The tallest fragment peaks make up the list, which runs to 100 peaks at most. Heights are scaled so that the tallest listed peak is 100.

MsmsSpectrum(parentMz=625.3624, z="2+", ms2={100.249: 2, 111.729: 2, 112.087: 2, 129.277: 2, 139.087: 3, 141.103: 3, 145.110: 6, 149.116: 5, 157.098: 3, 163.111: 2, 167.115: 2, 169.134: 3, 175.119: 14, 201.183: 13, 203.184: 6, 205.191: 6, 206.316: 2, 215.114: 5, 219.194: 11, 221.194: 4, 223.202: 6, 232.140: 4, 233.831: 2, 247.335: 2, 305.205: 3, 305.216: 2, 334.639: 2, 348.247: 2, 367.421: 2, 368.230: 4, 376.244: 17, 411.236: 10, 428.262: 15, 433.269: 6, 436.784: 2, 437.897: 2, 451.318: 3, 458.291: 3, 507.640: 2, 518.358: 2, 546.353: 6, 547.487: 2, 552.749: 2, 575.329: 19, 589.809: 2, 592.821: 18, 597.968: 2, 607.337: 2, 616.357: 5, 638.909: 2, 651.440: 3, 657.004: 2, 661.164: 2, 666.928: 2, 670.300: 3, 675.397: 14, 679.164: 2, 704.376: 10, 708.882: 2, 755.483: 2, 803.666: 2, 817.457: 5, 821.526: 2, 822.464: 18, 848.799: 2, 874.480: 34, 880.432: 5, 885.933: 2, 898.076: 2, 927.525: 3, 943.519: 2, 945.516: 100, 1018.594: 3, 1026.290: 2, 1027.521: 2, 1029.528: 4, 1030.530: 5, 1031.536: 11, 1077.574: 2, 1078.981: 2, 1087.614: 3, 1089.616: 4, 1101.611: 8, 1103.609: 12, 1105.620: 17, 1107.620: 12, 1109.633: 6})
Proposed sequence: no peptide assigned
Precursor neutral mass: 1248.710 Da

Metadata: organism=Phaeodactylum tricornutum. Sample conditions: material: cells; fraction: fraction 4. What were the spectra measured on? LTQ Orbitrap Velos.